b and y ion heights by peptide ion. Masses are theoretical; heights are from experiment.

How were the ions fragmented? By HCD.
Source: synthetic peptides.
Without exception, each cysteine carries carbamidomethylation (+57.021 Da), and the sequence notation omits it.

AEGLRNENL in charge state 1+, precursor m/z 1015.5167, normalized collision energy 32
258.108,16 b3
371.193,7 b4
527.294,39 b5
641.337,9 b6
645.331,9 y5
770.379,42 b7
815.437,100 y7
884.422,16 b8

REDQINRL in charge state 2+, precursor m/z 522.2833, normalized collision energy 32
401.178,100 b3
456.736,60 b7++
529.237,40 b4
642.321,40 b5
643.389,100 y5
756.363,20 b6
758.416,20 y6
887.458,20 y7

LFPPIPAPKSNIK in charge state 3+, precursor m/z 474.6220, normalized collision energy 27
147.113,3 y1
261.160,11 b2
343.713,2 y6++
427.758,13 y8++
461.272,2 y4
484.300,2 y9++
532.827,14 y10++
581.353,100 y11++
686.420,3 y6
854.509,15 y8
1064.646,1 y10

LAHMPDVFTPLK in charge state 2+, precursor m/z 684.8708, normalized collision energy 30
147.113,9 y1
185.128,1 b2
260.197,3 y2
322.187,74 b3
357.250,37 y3
453.228,19 b4
458.297,9 y4
524.281,2 y9++
592.810,31 y10++
605.366,3 y5
628.329,6 y11++
665.308,2 b6
704.434,7 y6
764.376,4 b7
819.461,2 y7
911.444,4 b8
916.514,100 y8
1012.492,5 b9
1047.554,28 y9
1184.613,4 y10
1222.629,2 b11

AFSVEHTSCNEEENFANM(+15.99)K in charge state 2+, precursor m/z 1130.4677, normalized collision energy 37
147.113,38 y1
219.113,100 b2
294.148,98 y2
306.145,94 b3
408.191,55 y3
479.228,42 y4
534.256,16 b5
626.297,27 y5
631.759,12 b11++
671.315,73 b6
696.280,17 b12++
772.362,47 b7
859.394,15 b8
869.382,12 y7
1019.425,9 b9
1133.468,17 b10
1262.511,38 b11
1391.553,20 b12
1520.596,19 b13
1589.621,11 y13
1634.639,22 b14

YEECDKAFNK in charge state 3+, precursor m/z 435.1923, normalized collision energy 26
147.113,10 y1
261.156,9 y2
293.113,20 b2
304.182,3 y5++
361.695,2 y6++
408.224,8 y3
422.156,2 b3
441.711,18 y7++
479.261,12 y4
506.232,76 y8++
570.753,100 y9++
607.356,5 y5
722.383,4 y6
882.414,5 y7

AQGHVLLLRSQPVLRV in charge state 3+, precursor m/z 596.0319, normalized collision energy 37
118.086,2 y1
200.103,12 b2
257.124,3 b3
274.187,2 y2
387.271,2 y3
394.183,10 b4
477.796,3 y8++
486.340,1 y4
493.252,5 b5
534.338,8 y9++
583.393,14 y5
590.880,19 y10++
602.352,3 b11++
606.336,2 b6
647.422,100 y11++
696.956,57 y12++
711.451,4 y6
719.420,2 b7
765.486,14 y13++
793.996,52 y14++
798.483,7 y7
858.026,2 y15++

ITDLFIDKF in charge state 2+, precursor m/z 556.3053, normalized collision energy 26
166.086,16 y1
215.139,66 b2
294.181,14 y2
330.166,41 b3
409.208,21 y3
443.250,15 b4
449.239,2 y7++
473.766,2 b8++
499.763,4 y8++
522.292,28 y4
590.318,18 b5
669.361,51 y5
703.403,6 b6
782.445,20 y6
818.429,5 b7
897.472,100 y7
946.524,5 b8
998.519,66 y8

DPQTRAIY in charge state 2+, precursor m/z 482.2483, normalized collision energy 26
182.081,79 y1
213.087,13 b2
295.165,11 y2
335.169,35 b6++
341.146,14 b3
391.711,30 b7++
424.735,100 y7++
522.303,13 y4
598.294,15 b5
623.351,61 y5
669.331,67 b6
751.410,67 y6
782.416,56 b7